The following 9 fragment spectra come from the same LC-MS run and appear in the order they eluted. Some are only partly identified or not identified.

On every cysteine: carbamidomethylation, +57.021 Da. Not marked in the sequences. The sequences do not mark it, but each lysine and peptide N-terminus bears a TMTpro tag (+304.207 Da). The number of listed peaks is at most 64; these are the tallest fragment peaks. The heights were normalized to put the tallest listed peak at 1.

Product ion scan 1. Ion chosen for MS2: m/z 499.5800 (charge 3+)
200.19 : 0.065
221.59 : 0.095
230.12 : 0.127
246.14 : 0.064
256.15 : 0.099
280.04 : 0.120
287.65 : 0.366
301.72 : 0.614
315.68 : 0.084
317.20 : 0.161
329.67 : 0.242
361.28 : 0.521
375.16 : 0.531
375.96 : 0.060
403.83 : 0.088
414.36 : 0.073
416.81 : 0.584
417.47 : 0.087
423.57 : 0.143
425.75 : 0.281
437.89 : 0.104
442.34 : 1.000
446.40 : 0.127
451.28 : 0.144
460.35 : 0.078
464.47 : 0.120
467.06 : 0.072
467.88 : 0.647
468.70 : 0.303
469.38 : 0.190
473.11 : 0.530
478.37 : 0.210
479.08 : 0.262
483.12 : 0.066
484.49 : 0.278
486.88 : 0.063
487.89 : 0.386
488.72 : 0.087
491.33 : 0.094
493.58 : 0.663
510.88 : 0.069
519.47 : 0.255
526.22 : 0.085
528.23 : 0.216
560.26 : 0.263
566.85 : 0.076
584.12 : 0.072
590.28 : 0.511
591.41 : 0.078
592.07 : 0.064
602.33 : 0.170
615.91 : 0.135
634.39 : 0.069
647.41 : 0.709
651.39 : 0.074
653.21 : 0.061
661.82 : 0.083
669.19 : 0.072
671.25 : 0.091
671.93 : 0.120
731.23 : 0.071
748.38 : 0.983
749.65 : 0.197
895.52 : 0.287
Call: HCFTSNEAAR
Posterior probability: 99%
Chemical formula: C56[13C]7H98N18[15N]2O20S; Monoisotopic mass: 1495.7163 Da; Share of listed intensity explained: 47%; Organism: Mus musculus; Observed mass: 1495.718 Da; Residues the ladder does not order: none
Peak labels: 246.14 -> y(2), 301.72 -> b(2)++, 317.20 -> y(3), 375.16 -> y(7)++ or b(3)++, 414.36 -> a(1), 425.75 -> b(4)++, 442.34 -> b(1), 446.40 -> y(4), 460.35 -> b(5)-H2O++, 469.38 -> b(5)++, 493.58 -> p-H2O+++, 519.47 -> y(9)-H2O++, 526.22 -> b(6)++, 528.23 -> y(9)++, 560.26 -> y(5), 602.33 -> b(2), 647.41 -> y(6), 661.82 -> b(9)++, 748.38 -> y(7), 895.52 -> y(8)

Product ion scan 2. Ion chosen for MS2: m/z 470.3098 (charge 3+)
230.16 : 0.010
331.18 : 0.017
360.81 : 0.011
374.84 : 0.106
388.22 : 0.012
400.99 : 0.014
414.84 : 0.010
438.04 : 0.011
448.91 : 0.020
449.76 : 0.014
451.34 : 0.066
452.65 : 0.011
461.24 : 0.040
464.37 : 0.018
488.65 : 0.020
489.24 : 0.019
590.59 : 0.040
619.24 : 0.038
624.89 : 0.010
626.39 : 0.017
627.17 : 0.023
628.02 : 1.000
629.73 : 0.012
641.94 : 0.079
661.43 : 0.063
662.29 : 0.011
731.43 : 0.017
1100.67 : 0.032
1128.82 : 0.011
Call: none found
Observed mass: 1407.908 Da

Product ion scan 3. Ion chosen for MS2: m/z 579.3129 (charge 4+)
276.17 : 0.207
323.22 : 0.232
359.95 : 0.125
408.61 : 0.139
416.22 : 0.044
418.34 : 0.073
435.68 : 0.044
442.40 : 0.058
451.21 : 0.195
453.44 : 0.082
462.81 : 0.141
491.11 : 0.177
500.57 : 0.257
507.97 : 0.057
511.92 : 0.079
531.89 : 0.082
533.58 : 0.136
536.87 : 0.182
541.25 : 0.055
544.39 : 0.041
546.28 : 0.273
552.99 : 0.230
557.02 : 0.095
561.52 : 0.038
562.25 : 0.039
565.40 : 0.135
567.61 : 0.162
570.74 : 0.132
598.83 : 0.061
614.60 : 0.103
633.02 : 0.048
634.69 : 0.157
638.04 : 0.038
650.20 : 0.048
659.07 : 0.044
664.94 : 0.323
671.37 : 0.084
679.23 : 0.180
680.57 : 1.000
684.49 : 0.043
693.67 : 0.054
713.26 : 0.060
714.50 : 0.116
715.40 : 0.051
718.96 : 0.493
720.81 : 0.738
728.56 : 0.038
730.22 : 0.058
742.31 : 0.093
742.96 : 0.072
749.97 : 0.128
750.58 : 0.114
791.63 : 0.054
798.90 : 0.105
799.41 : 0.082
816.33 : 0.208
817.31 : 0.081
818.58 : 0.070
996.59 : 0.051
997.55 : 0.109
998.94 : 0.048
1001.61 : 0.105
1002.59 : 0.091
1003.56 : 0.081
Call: unknown
Observed mass: 2313.222 Da

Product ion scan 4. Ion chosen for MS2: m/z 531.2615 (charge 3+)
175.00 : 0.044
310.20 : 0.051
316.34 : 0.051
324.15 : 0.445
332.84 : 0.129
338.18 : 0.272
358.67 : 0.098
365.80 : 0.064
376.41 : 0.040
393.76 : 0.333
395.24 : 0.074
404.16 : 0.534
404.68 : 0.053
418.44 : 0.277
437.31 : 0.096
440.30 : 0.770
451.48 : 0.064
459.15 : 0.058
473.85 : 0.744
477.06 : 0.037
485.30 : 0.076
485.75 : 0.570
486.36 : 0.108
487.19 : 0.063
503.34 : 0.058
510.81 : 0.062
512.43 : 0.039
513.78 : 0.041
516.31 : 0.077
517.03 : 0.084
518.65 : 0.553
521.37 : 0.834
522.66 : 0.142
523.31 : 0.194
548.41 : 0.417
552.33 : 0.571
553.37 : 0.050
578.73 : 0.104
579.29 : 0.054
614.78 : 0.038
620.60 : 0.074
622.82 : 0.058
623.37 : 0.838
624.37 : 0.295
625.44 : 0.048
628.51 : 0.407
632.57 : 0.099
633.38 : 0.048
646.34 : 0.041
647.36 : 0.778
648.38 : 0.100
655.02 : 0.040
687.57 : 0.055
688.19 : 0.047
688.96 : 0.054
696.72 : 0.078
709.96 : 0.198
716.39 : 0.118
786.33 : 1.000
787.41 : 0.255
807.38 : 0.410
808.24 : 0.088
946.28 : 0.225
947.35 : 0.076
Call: none found
Observed mass: 1590.763 Da

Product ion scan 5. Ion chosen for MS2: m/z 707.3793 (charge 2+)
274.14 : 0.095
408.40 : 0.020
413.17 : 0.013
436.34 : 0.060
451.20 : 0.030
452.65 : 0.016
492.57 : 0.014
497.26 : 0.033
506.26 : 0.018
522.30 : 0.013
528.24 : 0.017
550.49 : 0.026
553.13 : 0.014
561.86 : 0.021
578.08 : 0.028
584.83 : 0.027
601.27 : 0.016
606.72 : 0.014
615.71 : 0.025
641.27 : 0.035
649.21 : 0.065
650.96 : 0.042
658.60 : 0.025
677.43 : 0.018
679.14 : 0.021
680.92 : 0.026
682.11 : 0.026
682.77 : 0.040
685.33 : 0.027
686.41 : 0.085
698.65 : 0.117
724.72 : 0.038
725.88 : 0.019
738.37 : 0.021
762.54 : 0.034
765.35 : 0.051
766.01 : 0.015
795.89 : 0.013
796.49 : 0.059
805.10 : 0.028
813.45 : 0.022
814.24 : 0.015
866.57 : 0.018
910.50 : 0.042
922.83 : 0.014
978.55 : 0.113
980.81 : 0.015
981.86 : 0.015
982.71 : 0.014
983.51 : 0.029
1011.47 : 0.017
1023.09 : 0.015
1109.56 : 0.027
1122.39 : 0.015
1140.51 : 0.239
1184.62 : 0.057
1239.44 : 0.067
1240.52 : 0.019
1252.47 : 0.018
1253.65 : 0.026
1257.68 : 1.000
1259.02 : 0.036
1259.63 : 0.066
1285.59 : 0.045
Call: MNVFNTEVR
Posterior probability: 99%
Chemical formula: C55[13C]7H101N15[15N]2O18S; Monoisotopic mass: 1412.7407 Da; Share of listed intensity explained: 30%; Organism: Mus musculus; Observed mass: 1412.744 Da; Residues the ladder does not order: N2-V3, T6-E7
Peak labels: 274.14 -> y(2), 408.40 -> a(1), 436.34 -> b(1), 649.21 -> b(3), 698.65 -> p-H2O++, 765.35 -> y(6), 796.49 -> b(4), 910.50 -> b(5), 978.55 -> y(8), 983.51 -> a(6), 1140.51 -> b(7), 1239.44 -> b(8), 1240.52 -> b(8) M+1

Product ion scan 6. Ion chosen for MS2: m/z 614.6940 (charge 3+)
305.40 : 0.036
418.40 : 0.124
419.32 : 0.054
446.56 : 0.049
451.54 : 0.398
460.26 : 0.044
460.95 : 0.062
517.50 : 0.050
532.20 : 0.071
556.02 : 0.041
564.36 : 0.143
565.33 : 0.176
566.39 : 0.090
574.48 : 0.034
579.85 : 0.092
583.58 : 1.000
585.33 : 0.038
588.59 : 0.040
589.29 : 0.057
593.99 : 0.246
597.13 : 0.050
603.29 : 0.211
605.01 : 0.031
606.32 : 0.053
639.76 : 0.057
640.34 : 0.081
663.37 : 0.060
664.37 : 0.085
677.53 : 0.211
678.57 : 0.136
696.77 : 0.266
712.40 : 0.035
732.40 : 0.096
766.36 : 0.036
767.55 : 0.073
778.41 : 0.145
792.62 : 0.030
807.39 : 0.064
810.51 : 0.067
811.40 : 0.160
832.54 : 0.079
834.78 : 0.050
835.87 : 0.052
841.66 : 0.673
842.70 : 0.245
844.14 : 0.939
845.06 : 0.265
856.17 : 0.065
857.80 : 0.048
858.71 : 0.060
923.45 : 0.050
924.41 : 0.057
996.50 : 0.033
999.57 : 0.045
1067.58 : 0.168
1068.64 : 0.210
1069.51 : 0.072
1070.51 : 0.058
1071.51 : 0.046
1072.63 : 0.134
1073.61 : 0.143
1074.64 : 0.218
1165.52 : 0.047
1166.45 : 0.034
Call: RLESEMDILK
Posterior probability: 85%
Chemical formula: C68[13C]14H142N16[15N]4O24S; Monoisotopic mass: 1841.0578 Da; Share of listed intensity explained: 27%; Organism: Mus musculus; Observed mass: 1841.060 Da; Residues the ladder does not order: R1-E5
Peak labels: 451.54 -> y(1), 460.26 -> b(5)++, 564.36 -> y(2), 583.58 -> b(7)++, 640.34 -> b(8)++, 677.53 -> y(3), 696.77 -> b(9)++, 792.62 -> y(4), 923.45 -> y(5), 1165.52 -> b(7), 1166.45 -> b(7) M+1

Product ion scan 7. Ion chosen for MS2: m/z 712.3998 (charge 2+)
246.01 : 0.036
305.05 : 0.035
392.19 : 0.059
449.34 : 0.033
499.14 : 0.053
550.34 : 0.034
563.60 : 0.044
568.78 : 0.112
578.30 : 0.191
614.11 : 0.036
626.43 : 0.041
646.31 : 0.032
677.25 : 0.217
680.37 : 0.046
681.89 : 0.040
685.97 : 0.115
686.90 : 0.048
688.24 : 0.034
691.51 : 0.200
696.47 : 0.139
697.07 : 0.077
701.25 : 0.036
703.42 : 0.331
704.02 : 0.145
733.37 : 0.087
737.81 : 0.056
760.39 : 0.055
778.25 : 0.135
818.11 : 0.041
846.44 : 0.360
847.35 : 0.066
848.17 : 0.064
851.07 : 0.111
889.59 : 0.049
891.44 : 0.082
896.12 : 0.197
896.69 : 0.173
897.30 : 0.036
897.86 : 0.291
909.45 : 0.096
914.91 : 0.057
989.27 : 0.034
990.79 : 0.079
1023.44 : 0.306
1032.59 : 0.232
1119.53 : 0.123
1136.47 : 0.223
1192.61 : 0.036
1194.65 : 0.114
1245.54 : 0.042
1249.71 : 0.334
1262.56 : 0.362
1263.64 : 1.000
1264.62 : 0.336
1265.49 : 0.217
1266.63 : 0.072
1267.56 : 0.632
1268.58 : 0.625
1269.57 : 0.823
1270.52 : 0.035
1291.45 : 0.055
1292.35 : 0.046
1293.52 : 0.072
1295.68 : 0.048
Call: SGELSMNLLR
Posterior probability: 99%
Chemical formula: C54[13C]7H107N15[15N]2O19S; Monoisotopic mass: 1422.7825 Da; Share of listed intensity explained: 30%; Organism: Mus musculus; Observed mass: 1422.785 Da; Residues the ladder does not order: none
Peak labels: 392.19 -> b(1), 449.34 -> b(2), 550.34 -> a(3), 578.30 -> b(3), 646.31 -> y(5), 691.51 -> b(4), 703.42 -> p-H2O++, 733.37 -> y(6), 760.39 -> b(5)-H2O, 778.25 -> b(5), 846.44 -> y(7), 847.35 -> y(7) M+1, 891.44 -> b(6)-H2O, 909.45 -> b(6), 1023.44 -> b(7), 1032.59 -> y(9), 1119.53 -> b(8)-NH3, 1136.47 -> b(8), 1249.71 -> b(9)

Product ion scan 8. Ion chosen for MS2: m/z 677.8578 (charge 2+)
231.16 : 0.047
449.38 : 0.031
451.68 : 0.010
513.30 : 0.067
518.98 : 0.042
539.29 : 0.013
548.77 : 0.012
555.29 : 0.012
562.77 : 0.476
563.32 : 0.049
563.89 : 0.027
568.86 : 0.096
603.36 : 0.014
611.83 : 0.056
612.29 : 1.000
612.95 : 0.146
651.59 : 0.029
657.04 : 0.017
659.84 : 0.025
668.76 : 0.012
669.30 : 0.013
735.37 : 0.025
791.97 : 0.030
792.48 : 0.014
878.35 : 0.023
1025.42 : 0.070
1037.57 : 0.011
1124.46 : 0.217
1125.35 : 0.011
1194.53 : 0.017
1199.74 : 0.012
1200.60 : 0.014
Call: no peptide assigned
Observed mass: 1353.701 Da

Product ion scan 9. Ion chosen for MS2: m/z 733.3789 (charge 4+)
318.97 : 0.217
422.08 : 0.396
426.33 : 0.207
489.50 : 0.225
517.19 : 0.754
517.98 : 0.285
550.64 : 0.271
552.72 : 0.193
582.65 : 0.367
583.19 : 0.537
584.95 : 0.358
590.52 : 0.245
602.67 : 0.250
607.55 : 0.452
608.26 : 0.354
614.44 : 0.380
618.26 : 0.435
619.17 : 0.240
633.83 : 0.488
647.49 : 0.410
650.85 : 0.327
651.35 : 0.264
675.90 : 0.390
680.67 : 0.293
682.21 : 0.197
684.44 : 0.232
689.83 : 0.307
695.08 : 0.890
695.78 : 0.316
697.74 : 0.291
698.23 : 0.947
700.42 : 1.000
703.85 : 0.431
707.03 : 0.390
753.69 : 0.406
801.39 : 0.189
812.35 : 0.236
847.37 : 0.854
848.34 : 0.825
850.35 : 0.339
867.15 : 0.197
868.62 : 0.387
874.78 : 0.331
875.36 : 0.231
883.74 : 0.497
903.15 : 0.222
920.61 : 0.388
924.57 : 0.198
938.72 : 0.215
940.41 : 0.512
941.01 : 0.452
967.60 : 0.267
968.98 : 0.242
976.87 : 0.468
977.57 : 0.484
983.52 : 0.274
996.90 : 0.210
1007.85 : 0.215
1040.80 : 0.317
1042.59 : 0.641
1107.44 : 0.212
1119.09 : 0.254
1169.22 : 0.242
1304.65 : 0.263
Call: ITNAFSIIETENSNNMFSPLDLR
Posterior probability: 90%
Chemical formula: C122[13C]7H205N31[15N]2O42S; Monoisotopic mass: 2929.4816 Da; Share of listed intensity explained: 21%; Organism: Mus musculus; Observed mass: 2929.486 Da; Residues the ladder does not order: I1-F5, E9-N12, S13-N15, S18-R23
Peak labels: 647.49 -> y(11)++, 700.42 -> y(6), 847.37 -> y(7), 883.74 -> y(15)++, 938.72 -> b(6), 940.41 -> y(16)++, 976.87 -> b(15)++, 996.90 -> y(17)++, 1040.80 -> y(18)++, 1042.59 -> b(16)++

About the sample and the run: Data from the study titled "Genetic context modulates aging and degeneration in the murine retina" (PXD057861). The sample analysed here came from Mus musculus. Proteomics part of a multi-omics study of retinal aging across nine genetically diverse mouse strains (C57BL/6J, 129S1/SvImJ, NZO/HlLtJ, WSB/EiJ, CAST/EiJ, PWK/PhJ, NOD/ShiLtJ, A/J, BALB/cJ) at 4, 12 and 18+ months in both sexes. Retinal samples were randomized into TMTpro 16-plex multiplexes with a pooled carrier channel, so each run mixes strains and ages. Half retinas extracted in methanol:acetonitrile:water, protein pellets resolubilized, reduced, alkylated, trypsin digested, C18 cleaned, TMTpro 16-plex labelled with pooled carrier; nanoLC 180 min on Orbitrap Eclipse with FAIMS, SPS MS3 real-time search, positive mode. The peptides come from proteins digested with trypsin. Mass spectrometer: Orbitrap Eclipse. Fragmentation method: CID. MS2 resolution: low (0.5 m/z tolerance).